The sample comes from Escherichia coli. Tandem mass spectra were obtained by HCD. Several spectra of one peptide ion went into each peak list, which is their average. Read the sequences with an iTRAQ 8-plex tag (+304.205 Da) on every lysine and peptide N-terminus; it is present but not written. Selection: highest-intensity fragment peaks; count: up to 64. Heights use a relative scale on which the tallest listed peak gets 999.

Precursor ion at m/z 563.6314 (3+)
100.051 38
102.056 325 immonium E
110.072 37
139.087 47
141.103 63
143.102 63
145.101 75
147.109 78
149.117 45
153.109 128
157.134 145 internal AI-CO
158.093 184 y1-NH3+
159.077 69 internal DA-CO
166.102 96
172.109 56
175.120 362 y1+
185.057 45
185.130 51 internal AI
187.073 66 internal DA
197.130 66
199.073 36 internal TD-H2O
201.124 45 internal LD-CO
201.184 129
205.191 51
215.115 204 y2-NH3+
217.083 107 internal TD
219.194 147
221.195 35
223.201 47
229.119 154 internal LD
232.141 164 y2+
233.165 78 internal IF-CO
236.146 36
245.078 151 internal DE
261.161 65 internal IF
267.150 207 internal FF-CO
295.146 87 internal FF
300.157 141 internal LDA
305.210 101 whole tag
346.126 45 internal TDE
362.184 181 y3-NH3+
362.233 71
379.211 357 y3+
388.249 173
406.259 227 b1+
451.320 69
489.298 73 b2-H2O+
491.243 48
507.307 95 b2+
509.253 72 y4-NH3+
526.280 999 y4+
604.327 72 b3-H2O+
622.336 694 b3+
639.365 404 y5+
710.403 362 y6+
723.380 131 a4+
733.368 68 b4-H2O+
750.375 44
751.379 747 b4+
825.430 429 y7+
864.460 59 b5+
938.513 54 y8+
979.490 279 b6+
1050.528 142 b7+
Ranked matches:
- TTDELDAIFFGR, confident, 99%
Modified residues: only the fixed ones
Formula: C69[13C]7H117N18[15N]O24
Explained intensity: 83%
Backbone bonds with an ion: 11 of 11
Protein: 3-mercaptopyruvate sulfurtransferase (sseA, P31142)